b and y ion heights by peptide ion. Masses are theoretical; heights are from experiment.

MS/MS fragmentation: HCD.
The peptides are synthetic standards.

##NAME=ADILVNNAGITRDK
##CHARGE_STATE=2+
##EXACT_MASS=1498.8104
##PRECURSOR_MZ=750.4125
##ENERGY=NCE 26
Ion m/z;Intensity;assignment
147.113;7.5;y1
187.071;3.9;b2
262.140;6.0;y2
300.155;100.0;b3
413.239;74.8;b4
418.241;7.6;y3
437.741;1.0;y8²⁺
494.762;9.9;y9²⁺
512.308;28.5;b5
519.289;21.7;y4
544.296;32.5;y10²⁺
600.838;53.3;y11²⁺
626.351;4.9;b6
632.373;5.3;y5
657.380;81.3;y12²⁺
677.360;1.4;b13²⁺
689.394;35.9;y6
714.894;9.6;y13²⁺
740.394;4.5;b7
760.431;26.5;y7
811.431;6.2;b8
868.452;1.7;b9
874.474;28.4;y8
981.536;1.8;b10
988.517;97.8;y9
1087.585;56.9;y10
1200.670;16.0;y11
1238.685;2.4;b12
1313.754;1.0;y12
1353.712;5.2;b13
//

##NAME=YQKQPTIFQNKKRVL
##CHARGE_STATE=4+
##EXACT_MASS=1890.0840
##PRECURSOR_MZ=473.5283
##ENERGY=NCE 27
Ion m/z;Intensity;assignment
231.170;0.6;y2
258.187;0.8;y4²⁺
274.645;5.6;b4²⁺
292.129;22.8;b2
322.234;2.0;y5²⁺
323.171;3.4;b5²⁺
344.882;2.2;y8³⁺
373.695;10.5;b6²⁺
379.256;1.6;y6²⁺
382.577;2.9;y9³⁺
387.271;3.4;y3
420.224;7.2;b3
430.237;1.1;b7²⁺
443.285;6.2;y7²⁺
448.610;40.4;y11³⁺
515.366;10.9;y4
516.819;71.0;y8²⁺
533.995;49.6;y13³⁺
548.283;22.2;b4
573.361;100.0;y9²⁺
576.681;13.8;y14³⁺
623.885;30.5;y10²⁺
643.461;2.4;y5
672.411;75.4;y11²⁺
736.441;6.9;y12²⁺
746.383;2.8;b6
757.504;4.8;y6
885.563;2.6;y7
1032.631;1.6;y8
//

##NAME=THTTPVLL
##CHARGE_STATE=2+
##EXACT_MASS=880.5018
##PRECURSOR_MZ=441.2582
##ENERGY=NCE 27
Ion m/z;Intensity;assignment
132.102;50.1;y1
239.114;14.2;b2
245.186;42.7;y2
269.635;8.3;b5²⁺
319.169;1.8;b6²⁺
340.162;9.0;b3
375.711;3.6;b7²⁺
441.209;28.0;b4
441.307;1.2;y4
538.262;7.5;b5
637.330;100.0;b6
750.414;31.3;b7
//

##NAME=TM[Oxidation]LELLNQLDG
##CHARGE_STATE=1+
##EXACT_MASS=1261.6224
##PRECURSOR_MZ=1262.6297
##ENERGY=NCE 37
Ion m/z;Intensity;assignment
191.066;3.0;y2
249.090;100.0;b2
304.150;0.4;y3
362.174;66.8;b3
432.209;0.7;y4
491.217;59.1;b4
546.252;0.8;y5
604.301;14.7;b5
717.385;3.1;b6
959.487;0.4;b8
//

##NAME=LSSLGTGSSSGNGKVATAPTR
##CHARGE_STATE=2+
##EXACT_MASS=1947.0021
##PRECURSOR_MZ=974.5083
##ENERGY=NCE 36
Ion m/z;Intensity;assignment
175.119;24.8;y1
201.123;22.4;b2
288.155;25.6;b3
373.219;61.2;y3
444.257;54.7;y4
545.304;38.9;y5
616.341;92.7;y6
715.410;56.3;y7
774.392;25.3;y17²⁺
900.526;31.2;y9
1014.569;15.8;y10
1071.591;57.7;y11
1158.623;53.5;y12
1245.655;53.9;y13
1332.675;47.3;b15
1332.687;47.3;y14
1389.708;100.0;y15
1490.756;42.7;y16
1547.777;74.1;y17
//

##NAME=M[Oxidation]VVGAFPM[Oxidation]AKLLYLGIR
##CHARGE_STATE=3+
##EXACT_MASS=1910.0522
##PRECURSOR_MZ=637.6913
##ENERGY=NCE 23
Ion m/z;Intensity;assignment
175.119;0.5;y1
247.111;35.0;b2
288.203;0.3;y2
345.224;1.4;y3
346.180;31.4;b3
403.201;1.8;b4
458.309;0.8;y4
474.238;2.2;b5
532.767;0.4;b10²⁺
589.309;1.7;b11²⁺
597.357;0.3;y10²⁺
621.372;2.4;y5
645.884;12.0;y11²⁺
719.418;9.9;y12²⁺
727.383;0.4;b13²⁺
734.456;2.0;y6
754.937;7.5;y13²⁺
783.447;83.3;y14²⁺
832.981;100.0;y15²⁺
847.540;1.7;y7
882.516;3.5;y16²⁺
975.635;0.3;y8
1046.672;0.4;y9
1290.760;0.4;y11
//

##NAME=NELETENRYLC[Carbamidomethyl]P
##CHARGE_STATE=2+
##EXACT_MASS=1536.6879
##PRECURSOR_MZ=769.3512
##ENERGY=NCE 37
Ion m/z;Intensity;assignment
116.071;59.8;y1
244.093;100.0;b2
276.101;23.4;y2
357.177;55.4;b3
822.393;16.4;y6
1052.483;59.4;y8
1181.526;49.1;y9
1294.610;16.9;y10
//

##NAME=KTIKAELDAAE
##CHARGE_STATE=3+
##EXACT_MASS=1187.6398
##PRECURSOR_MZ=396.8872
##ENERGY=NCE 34
Ion m/z;Intensity;assignment
148.060;100.0;y1
219.098;6.4;y2
230.150;3.2;b2
271.687;0.3;b5²⁺
336.208;2.2;b6²⁺
343.234;6.7;b3
392.750;3.6;b7²⁺
450.263;11.1;b8²⁺
471.329;2.9;b4
485.782;4.2;b9²⁺
530.780;0.6;y10²⁺
542.366;3.9;b5
671.409;4.9;b6
784.493;3.4;b7
899.520;3.3;b8
970.557;3.2;b9
//

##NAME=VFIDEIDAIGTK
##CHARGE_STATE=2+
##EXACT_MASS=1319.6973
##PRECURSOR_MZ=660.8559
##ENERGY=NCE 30
Ion m/z;Intensity;assignment
147.113;28.9;y1
247.144;92.0;b2
305.182;23.6;y3
418.266;7.3;y4
489.303;10.5;y5
604.330;27.8;y6
717.414;19.8;y7
846.457;28.3;y8
961.484;100.0;y9
1074.568;92.4;y10
1221.636;7.0;y11
//